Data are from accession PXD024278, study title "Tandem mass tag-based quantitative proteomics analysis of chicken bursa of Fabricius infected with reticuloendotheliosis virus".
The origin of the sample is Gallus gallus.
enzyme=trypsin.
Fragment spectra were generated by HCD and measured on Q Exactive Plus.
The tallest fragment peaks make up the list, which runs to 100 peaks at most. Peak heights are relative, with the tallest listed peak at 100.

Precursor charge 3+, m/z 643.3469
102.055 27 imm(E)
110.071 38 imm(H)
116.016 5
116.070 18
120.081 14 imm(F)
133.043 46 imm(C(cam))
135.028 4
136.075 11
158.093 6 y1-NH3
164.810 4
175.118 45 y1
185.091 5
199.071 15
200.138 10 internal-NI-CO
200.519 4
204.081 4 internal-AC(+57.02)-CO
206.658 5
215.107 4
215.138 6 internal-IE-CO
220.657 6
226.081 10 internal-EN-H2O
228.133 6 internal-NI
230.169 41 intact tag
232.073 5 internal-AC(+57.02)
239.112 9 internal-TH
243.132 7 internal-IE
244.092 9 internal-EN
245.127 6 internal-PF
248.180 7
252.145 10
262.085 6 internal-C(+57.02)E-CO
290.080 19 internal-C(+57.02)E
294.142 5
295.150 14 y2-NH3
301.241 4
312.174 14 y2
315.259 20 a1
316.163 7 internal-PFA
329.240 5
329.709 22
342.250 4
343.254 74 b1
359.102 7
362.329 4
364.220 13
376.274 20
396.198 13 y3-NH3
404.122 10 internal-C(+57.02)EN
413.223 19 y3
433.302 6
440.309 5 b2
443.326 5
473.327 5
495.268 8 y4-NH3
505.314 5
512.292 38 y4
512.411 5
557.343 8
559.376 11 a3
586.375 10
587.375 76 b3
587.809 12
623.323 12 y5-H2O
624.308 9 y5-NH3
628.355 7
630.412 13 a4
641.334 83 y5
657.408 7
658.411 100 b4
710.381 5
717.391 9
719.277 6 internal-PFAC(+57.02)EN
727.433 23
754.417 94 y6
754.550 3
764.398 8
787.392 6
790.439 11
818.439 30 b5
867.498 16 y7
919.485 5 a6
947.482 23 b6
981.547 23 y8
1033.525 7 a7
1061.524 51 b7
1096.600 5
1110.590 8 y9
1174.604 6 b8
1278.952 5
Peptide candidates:
  (+229.16)-LPFAC(+57.02)ENIIEVTHR (99%)
Modifications: a TMT 6/10/11-plex tag on the N-terminus and carbamidomethylation on C5; Formula: C83[13C]4H139N22[15N]O24S; Bond coverage: 13 of 13; Protein: tRNA (adenine(58)-N(1))-methyltransferase (TRMT61B, A0A8V0Z9V7); Taxon: Gallus gallus